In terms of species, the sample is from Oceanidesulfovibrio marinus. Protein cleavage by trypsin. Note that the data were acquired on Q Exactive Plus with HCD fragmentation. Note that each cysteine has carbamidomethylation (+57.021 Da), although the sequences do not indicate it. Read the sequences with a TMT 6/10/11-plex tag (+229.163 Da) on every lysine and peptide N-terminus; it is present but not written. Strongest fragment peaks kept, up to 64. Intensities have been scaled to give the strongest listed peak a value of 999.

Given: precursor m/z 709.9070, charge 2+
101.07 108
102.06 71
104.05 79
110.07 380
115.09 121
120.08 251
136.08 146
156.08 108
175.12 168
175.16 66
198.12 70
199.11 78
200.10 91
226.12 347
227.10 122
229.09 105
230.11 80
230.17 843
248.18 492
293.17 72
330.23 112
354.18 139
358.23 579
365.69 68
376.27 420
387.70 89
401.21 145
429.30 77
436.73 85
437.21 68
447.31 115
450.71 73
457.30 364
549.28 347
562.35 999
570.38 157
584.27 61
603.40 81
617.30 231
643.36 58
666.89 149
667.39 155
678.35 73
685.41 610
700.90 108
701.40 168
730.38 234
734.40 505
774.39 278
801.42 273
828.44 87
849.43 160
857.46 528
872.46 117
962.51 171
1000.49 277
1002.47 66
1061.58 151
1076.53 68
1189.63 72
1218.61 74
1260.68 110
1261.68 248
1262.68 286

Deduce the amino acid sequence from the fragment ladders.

Precursor m/z 709.9070, charge 2+, neutral mass 1417.799 Da.

y series, read from the C-terminus, beginning at water plus a proton (19.018):
y1 376.27: +357.25 = K(+229.16)
y2 562.35: +186.08 = W
y4 734.40: +172.05 = a mass that would fit D + G
y5 849.43: +115.03 = D
y6 962.51: +113.08 = L/I
y7 1061.58: +99.07 = V
From the final y ion to the full peptide (MH+): 357.23 = Q with the terminal +229.16

b series, N-terminal end first, starting from the mass of a proton (1.007):
b1 358.23: +357.22 = Q with the terminal +229.16
b2 457.30: +99.07 = V
b3 570.38: +113.08 = L/I
b4 685.41: +115.03 = D
b6 857.46: +172.05 = a mass that would fit D + G
From the final b ion to the full peptide (MH+, water subtracted): 543.34 = a mass that would fit K(+229.16) + W

Partial sequence: QVLD[172.05]WK. L stands for leucine or isoleucine, which have the same mass.

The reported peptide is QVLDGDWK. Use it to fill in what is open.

172.05: GD, 172.048 by calculation
The whole peptide comes to 1417.797 Da, against 1417.799 measured.

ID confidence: near certain
Matched peaks:
mz,ion
376.27,y1+
562.35,y2+
734.40,y4+
849.43,y5+
962.51,y6+
1061.58,y7+
358.23,b1+
457.30,b2+
570.38,b3+
685.41,b4+
857.46,b6+
667.39,b4-H2O+
330.23,a1+
429.30,a2+
700.90,p-H2O++
701.40,p-NH3++
101.07,Q immonium
230.17,cleaved tag